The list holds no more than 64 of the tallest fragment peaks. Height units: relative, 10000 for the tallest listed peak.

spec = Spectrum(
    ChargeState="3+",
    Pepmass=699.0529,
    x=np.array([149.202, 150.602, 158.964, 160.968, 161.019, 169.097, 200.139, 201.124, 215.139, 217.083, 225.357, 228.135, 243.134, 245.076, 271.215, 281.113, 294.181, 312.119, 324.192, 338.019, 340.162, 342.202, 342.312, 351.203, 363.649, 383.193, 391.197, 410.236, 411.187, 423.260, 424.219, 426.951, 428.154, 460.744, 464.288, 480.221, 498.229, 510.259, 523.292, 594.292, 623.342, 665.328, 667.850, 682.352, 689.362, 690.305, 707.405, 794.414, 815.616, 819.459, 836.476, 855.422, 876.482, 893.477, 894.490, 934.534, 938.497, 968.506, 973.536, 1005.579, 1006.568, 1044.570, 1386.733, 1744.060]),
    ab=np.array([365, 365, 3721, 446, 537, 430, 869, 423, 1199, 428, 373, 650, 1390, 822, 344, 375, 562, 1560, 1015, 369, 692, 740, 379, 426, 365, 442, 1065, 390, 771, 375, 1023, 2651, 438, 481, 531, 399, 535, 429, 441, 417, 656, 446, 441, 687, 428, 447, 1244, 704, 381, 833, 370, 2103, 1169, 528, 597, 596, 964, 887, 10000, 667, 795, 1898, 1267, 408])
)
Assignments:
294.181 y2 +FK
510.259 y4 +SE
623.342 y5 +L
819.459 y7 +PV
410.236 y7²⁺
876.482 y8 +G
973.536 y9 +P
1044.570 y10 +A
243.134 b2 +EI
342.202 b3 +V
938.497 b10
324.192 b3-H2O
423.260 b4-H2O
215.139 a2
340.162 int. PAGN
351.203 int. PGPV
464.288 int. PGPVL
498.229 int. PAGNTG
Putative IDs:
1. EIVVPAGNTGIAPGPVLSEFK (very strong)
Formula: C96H155N23O29 | Error: +0.4 ppm | Share of listed intensity explained: 41% | Source protein: Large ribosomal subunit protein uL10 (rpl10p, A0A060HH77) | Residues: 126-146 | Taxon: Nitrososphaera viennensis

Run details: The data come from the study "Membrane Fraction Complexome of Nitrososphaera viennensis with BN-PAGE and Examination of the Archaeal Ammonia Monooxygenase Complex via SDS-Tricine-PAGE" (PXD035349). organism=Nitrososphaera viennensis EN76. Sample details: strain: EN76; material: membrane fraction; medium: freshwater medium with ammonium chloride and pyruvate; setting: continuous bioreactor culture; extract: n-dodecyl-beta-D-maltoside solubilised membrane proteins, gel bands. Protein digestion was performed with trypsin. Instrument | Q Exactive HF. Fragments with a clear isotope pattern were recalculated as singly charged ions.